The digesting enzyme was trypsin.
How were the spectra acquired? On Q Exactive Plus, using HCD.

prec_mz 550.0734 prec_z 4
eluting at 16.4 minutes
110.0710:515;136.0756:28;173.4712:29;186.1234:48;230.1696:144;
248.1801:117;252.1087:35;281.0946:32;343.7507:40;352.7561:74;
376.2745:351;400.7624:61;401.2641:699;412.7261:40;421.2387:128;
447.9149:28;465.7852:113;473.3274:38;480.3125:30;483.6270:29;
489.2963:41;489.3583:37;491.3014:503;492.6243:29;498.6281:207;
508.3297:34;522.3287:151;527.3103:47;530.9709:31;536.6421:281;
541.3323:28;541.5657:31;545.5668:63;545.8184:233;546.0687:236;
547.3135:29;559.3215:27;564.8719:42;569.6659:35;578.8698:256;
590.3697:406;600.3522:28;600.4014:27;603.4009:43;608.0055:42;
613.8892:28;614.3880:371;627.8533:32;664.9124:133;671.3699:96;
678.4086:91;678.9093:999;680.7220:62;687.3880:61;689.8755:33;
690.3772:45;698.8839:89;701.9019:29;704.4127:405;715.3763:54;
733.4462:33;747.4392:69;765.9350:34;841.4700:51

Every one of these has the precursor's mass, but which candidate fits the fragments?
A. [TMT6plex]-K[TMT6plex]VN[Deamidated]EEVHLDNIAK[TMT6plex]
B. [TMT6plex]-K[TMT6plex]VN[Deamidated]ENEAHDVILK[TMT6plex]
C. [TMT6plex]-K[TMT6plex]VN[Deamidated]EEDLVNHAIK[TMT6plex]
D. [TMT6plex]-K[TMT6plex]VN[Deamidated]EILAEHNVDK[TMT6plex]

It's D: [TMT6plex]-K[TMT6plex]VN[Deamidated]EILAEHNVDK[TMT6plex]. Series b and y, matched ions: 6 for A, 7 for B, 7 for C and 19 for D.

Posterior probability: 0.99
Peak identities:
m/z 110.0710: imm(H)
m/z 230.1696: tag ion
m/z 252.1087: internal-HN
m/z 343.7507: b2++
m/z 376.2745: y1+
m/z 401.2641: b3++
m/z 412.7261: y5-NH3++
m/z 421.2387: y5++
m/z 465.7852: b4++
m/z 491.3014: y2+
m/z 498.6281: b9+++
m/z 522.3287: b5++
m/z 536.6421: b10+++
m/z 545.5668: p-H2O++++
m/z 545.8184: p-NH3++++
m/z 546.0687: p-NH3++++ isotope
m/z 569.6659: b11+++
m/z 578.8698: b6++
m/z 590.3697: y3+
m/z 608.0055: b12+++
m/z 614.3880: b7++
m/z 678.9093: b8++
m/z 687.3880: y4-NH3+
m/z 689.8755: y10-H2O++
m/z 690.3772: y10-NH3++
m/z 698.8839: y10++
m/z 704.4127: y4+
m/z 747.4392: b9++
m/z 841.4700: y5+